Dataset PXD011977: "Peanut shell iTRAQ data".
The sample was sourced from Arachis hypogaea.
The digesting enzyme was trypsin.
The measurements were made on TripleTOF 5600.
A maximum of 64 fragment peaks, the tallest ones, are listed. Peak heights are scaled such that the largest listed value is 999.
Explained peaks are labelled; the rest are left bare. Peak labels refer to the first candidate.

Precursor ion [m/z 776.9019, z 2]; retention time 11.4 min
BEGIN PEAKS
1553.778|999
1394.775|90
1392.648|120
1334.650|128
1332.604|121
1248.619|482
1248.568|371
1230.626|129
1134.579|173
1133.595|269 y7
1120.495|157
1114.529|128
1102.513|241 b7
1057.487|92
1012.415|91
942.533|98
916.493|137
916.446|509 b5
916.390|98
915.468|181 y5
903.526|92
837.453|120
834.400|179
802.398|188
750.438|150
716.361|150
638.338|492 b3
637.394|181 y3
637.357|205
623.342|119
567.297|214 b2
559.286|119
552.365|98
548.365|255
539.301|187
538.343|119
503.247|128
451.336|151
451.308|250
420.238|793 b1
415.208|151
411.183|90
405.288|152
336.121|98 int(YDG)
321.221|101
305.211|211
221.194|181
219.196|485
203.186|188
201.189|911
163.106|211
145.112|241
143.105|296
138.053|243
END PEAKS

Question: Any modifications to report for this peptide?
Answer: Yes, the peptide bears an iTRAQ 8-plex tag on the N-terminus and an iTRAQ 8-plex tag on K8.

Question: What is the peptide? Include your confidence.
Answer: [iTRAQ8plex]-DFAYDGEK[iTRAQ8plex]
ID confidence: 0.90

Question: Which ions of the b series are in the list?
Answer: b1, b2, b3, b5 and b7.